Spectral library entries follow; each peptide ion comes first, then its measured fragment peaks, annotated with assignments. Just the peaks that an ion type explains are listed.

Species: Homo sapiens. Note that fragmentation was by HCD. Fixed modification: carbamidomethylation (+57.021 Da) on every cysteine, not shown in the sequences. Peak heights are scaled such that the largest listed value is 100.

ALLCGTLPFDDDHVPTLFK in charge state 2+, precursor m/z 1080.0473
110.071	18	H immonium
120.081	25	F immonium
129.102	32	y1-H2O
130.086	8	y1-NH3
133.043	13	C(cam) immonium
147.112	16	y1
157.133	23	a2
185.128	47	b2
218.059	9	int. CG
274.121	13	int. LC
294.180	33	y2
298.211	27	b3
301.095	33	int. CGT-H2O
312.191	4	int. TLP
319.107	24	int. CGT
407.267	5	y3
432.188	4	int. LCGT
459.257	9	int. TLPF
587.353	8	y5-H2O
588.316	9	a6
590.205	9	int. PFDDD
598.301	31	b6-H2O
605.364	100	y5
616.310	17	b6
704.431	11	y6
711.389	14	b7-H2O
715.851	11	y12++
841.485	13	y7
956.522	6	y8
1412.672	5	y12-H2O
1430.692	61	y12
P(correct): 99%

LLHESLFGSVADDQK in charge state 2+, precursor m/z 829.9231
173.128	13	int. SL-CO
199.180	16	a2
201.123	11	int. SL
223.155	11	int. LH-CO
239.114	28	int. HE-CO
244.092	17	int. DQ
249.098	30	int. HE-H2O
251.150	33	int. LH
257.160	36	y2-H2O
258.145	64	y2-NH3
267.108	69	int. HE
275.171	42	y2
336.130	14	int. HES-H2O
346.224	35	b3-H2O
354.139	23	int. HES
364.234	100	b3
373.174	10	y3-NH3
380.192	14	int. LHE
390.199	26	y3
465.285	11	a4
467.226	19	int. LHES
488.202	8	y4-NH3
493.277	36	b4
505.225	29	y4
562.301	18	b5-H2O
576.262	53	y5
580.307	35	b5
675.378	21	b6-H2O
693.393	22	b6
707.835	9	y13-H2O++
716.839	49	y13++
762.368	14	y7
812.461	19	a7
819.383	49	y8
821.408	13	precursor-NH3++
840.461	14	b7
897.483	9	b8
966.456	60	y9
984.512	11	b9
1079.541	21	y10
1166.569	56	y11
1295.613	35	y12
1432.677	9	y13
P(correct): 99%